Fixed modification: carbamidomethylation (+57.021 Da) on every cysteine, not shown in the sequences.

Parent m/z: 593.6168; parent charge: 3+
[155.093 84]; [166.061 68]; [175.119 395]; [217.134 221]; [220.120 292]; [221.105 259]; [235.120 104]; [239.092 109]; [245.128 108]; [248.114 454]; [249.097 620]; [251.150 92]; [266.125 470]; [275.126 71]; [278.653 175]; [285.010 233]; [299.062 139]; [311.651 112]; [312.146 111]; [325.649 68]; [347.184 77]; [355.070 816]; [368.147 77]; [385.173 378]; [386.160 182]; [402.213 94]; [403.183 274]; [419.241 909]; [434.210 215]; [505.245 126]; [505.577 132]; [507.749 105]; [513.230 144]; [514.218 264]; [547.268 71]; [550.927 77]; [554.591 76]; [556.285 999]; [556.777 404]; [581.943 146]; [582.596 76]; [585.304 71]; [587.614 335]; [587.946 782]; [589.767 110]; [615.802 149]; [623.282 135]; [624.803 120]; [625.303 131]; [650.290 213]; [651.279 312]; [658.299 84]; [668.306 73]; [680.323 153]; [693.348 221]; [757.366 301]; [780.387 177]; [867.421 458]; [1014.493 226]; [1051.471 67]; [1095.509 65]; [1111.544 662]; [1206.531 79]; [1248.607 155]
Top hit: QHHQHPFSSHHPFR
Match confidence: firm
PTMs: none | Formula: C80H107N29O19 | Share of listed intensity explained: 76% | Backbone bonds with an ion: 12 of 13 | Source protein: Cystatin fetuin-A-type domain-containing protein (ahsg1, A0A8P4FWC9) | Residues: 342-355 | Precursor neutral mass: 1777.829 Da | Residues the ladder does not order: P12-F13
Peak labels:
y1 175.119
PF-CO internal 217.134
HP internal 235.120
PF internal 245.128
b2-H2O 248.114
b2-NH3 249.097
b2 266.125
HH internal 275.126
y4++ 278.653
b5-H2O++ 325.649
y5++ 347.184
b3-H2O 385.173
b3-NH3 386.160
y3-NH3 402.213
b3 403.183
y3 419.241
y7++ 434.210
y12+++ 505.245
y12+++ 13C 505.577
y8++ 507.749
b4-H2O 513.230
b4-NH3 514.218
y9-H2O++ 547.268
y13+++ 550.927
y9++ 556.285
p-H2O+++ 587.614
p-NH3+++ 587.946
y10-H2O++ 615.802
y10++ 624.803
y10++ 13C 625.303
b5-H2O 650.290
b5-NH3 651.279
b5 668.306
y11-NH3++ 680.323
y5 693.348
y12++ 757.366
y6 780.387
y7 867.421
y8 1014.493
y9 1111.544
b10-NH3 1206.531
y10 1248.607

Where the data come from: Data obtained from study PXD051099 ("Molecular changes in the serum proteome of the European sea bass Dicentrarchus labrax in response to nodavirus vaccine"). The sample was obtained from Dicentrarchus labrax. Digestion of the proteins employed trypsin. Spectrometer: Orbitrap Exploris 480.